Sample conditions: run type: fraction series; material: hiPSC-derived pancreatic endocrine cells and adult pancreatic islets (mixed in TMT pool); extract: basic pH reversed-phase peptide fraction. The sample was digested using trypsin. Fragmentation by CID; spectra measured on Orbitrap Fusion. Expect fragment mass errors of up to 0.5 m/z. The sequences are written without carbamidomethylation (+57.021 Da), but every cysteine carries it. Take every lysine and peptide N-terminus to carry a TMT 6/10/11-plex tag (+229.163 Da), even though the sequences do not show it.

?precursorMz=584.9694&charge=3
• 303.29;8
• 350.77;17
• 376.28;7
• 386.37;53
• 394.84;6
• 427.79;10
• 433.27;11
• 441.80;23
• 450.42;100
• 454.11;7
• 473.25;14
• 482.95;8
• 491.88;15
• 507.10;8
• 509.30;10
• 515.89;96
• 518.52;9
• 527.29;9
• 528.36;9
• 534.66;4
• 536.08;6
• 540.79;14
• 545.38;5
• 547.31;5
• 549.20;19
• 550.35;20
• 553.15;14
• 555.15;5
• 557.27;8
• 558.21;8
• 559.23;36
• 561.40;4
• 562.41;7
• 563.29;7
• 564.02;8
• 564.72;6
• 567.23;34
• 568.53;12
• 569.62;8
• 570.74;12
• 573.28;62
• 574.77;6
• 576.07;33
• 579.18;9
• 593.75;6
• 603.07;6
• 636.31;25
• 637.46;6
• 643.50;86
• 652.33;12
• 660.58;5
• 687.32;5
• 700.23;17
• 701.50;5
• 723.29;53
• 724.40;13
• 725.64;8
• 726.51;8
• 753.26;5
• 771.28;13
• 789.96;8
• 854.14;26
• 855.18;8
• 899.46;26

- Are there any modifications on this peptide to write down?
  None to report.

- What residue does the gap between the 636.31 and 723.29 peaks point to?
  Difference 86.98, in line with serine (S) (residue mass 87.03).

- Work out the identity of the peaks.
  303.29 y2, 549.20 y4, 636.31 y5, 723.29 y6, 854.14 y7, 427.79 y7²⁺, 491.88 y8²⁺, 527.29 y9²⁺, 473.25 b2, 700.23 b4, 771.28 b5, 386.37 b5²⁺, 899.46 b6, 450.42 b6²⁺, 515.89 b7²⁺, 559.23 b8²⁺, 652.33 b10²⁺, 789.96 b12²⁺, 753.26 b5-H2O, 550.35 b8-H2O²⁺, 643.50 b10-H2O²⁺, 579.18 prec-H2O³⁺, 637.46 y5 iso1, 724.40 y6 iso1, 855.18 y7 iso1

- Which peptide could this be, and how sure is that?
  ENLNAQMSSVFQR
Estimated confidence: 99%
Runners-up: none

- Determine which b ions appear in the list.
  b2, b4, b5, b6, b7, b8, b10 and b12.